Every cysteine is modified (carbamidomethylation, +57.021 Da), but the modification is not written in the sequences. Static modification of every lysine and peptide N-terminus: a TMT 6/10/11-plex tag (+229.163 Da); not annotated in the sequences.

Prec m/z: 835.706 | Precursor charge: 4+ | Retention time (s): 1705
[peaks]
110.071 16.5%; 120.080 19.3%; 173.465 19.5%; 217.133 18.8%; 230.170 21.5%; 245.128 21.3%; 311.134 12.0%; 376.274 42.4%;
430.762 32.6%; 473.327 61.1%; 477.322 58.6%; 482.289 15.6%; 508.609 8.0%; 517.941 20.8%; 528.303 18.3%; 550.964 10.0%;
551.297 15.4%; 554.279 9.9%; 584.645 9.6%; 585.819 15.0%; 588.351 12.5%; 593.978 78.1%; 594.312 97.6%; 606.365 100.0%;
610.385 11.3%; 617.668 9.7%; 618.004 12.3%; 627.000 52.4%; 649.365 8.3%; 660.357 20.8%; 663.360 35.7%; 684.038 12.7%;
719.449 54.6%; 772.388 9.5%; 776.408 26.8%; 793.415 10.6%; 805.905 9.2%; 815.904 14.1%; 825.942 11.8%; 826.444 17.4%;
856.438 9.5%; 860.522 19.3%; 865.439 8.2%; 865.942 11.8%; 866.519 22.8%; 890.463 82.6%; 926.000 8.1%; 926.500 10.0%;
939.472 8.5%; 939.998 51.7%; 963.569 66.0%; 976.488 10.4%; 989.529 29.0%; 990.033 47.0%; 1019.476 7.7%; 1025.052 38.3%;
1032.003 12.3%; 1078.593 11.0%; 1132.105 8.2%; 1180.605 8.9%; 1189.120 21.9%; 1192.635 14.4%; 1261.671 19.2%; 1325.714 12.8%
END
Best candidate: IVFRN[Deamidated]AQEHPEVEVVAVNDPFIETK
Estimated confidence: fairly high, 95%
Molecular formula: C146[13C]8H241N35[15N]2O45; Cleavages seen: 16 of 24
Explained peaks: imm(H) at 110.071 | imm(F) at 120.080 | internal-PF-28 at 217.133 | whole tag at 230.170 | internal-PF at 245.128 | y1 at 376.274 | b5^2 at 430.762 | y2 at 477.322 | y6^2 at 482.289 | b11^3 at 517.941 | b12^3 at 550.964 | b12^3 13C at 551.297 | internal-PEVEV at 554.279 | y3-18 at 588.351 | b13^3 at 593.978 | b13^3 13C at 594.312 | y3 at 606.365 | b14^3 at 627.000 | b9^2 at 663.360 | y4 at 719.449 | b11^2 at 776.408 | b12^2 at 825.942 | b12^2 13C at 826.444 | b5 at 860.522 | y5 at 866.519 | b13^2 at 890.463 | b14^2 at 939.998 | y6 at 963.569 | b15^2 at 989.529 | b15^2 13C at 990.033 | b16^2 at 1025.052 | y7 at 1078.593 | b19-17^2 at 1180.605 | b19^2 at 1189.120 | y8 at 1192.635 | b9 at 1325.714

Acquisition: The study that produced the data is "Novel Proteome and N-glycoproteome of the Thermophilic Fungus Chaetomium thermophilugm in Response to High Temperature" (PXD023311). This one is from Thermochaetoides thermophila. The sample: strain: CGMCC 3.17990; material: mycelium; medium: CCM medium; time: 3 days growth; temperature: 30, 50 and 55 °C mixed in one TMT set; fraction: 12. Protease for the digest: trypsin. MS2 spectra: HCD, acquired on Q Exactive Plus.